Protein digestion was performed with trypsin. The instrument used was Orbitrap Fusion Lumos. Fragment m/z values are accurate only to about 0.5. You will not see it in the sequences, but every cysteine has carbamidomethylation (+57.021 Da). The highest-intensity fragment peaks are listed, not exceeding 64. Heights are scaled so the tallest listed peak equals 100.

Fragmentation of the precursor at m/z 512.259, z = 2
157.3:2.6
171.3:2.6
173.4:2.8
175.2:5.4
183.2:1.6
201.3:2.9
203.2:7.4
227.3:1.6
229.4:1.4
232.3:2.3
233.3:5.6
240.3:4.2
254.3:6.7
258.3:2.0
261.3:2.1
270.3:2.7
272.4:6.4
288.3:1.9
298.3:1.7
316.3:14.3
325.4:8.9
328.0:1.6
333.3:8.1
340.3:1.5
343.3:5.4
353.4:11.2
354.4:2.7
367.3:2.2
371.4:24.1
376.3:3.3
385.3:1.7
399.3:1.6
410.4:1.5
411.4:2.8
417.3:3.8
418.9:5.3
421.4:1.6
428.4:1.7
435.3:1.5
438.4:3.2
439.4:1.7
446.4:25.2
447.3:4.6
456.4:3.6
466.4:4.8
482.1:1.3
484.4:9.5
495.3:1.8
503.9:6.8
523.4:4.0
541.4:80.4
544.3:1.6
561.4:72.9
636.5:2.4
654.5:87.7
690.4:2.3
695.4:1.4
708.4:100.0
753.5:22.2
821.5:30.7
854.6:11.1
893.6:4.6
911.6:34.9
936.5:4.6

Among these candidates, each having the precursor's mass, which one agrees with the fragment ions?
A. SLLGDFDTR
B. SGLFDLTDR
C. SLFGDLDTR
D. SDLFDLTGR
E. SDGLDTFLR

The answer is D. A count of matched b and y ions gives 4 for A, 4 for B, 4 for C, 12 for D and 7 for E.

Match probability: 99%
Fragment annotation: 157.3 y1-H2O, 203.2 b2, 232.3 y2, 316.3 b3 or y3-NH3, 333.3 y3, 411.4 y7++, 446.4 y4, 447.3 y4 isotope, 561.4 y5, 690.4 y6-H2O, 708.4 y6, 821.5 y7, 936.5 y8